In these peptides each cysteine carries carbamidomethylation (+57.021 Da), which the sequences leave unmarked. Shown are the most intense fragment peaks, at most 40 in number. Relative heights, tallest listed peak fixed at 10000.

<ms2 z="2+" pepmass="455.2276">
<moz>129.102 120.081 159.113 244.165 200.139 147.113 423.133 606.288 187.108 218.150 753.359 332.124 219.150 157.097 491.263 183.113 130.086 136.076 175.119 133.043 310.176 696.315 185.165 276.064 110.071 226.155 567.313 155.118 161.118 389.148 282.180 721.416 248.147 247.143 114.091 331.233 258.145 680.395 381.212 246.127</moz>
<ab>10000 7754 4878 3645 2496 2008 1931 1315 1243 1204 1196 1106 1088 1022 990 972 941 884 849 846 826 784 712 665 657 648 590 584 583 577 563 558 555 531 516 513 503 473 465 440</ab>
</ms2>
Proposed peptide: GVFDCLAK
Conf.: confident, 99%
Mods: only the fixed ones; Theoretical neutral mass: 908.4426 Da; Bonds covered: 6 of 7
Assignments: 147.113 y1, 218.150 y2, 331.233 y3, 491.263 y4, 606.288 y5, 753.359 y6, 157.097 b2, 130.086 y1-NH3, 200.139 y2-H2O, 129.102 a2, 219.150 internal VF-CO, 247.143 internal VF, 276.064 internal DC, 389.148 internal DCL, 423.133 internal FDC, 120.081 imm(F), 133.043 imm(C(cam))

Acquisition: Sample origin: Neurospora crassa. Experimental condition: strain: FGSC 2489; genotype: wild type; medium: Vogel's salts, pre-grown on 2% sucrose; treatment: glucomannodextrins; dose: 2 mM; time: 2 minute. Digestion protease: trypsin. The mass spectrometer used for acquisition was Q Exactive.